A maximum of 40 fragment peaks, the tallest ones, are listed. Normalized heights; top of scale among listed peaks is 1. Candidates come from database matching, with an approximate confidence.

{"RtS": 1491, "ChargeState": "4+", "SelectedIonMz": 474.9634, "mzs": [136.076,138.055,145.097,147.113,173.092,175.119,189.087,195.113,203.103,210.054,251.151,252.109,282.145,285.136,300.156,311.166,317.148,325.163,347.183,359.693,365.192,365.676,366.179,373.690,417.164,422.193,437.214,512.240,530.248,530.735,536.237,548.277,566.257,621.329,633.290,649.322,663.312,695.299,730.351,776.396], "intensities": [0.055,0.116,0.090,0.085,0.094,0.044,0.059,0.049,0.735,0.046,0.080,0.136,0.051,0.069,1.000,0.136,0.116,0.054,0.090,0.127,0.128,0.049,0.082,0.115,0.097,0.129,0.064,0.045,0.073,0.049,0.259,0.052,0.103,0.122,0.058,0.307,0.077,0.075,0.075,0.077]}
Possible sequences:
#1 LHDAEEAASNYM(+15.99)HGAHK [highly likely, 90%]
Mods: oxidation on M12; Formula: C79H117N25O28S; Calculated monoisotopic mass: 1895.8221 Da; Error: +1.3 ppm; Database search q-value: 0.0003; Observed mass: 1895.824 Da
Peak assignments:
mz,ion
136.076,Imm-Y
147.113,y(1)
251.151,b(2)
366.179,b(3)
437.214,b(4)
530.735,y(9)++
566.257,b(5)
695.299,b(6)

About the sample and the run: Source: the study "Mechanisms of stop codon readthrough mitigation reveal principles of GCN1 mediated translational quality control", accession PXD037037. The study covers Caenorhabditis elegans and Homo sapiens. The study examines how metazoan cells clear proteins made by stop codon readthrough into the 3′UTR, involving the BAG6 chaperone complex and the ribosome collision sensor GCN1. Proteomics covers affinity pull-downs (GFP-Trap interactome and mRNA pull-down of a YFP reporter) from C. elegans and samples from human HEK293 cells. Protease for the digest: trypsin. Mass spectrometer Q Exactive HF, fragmentation HCD.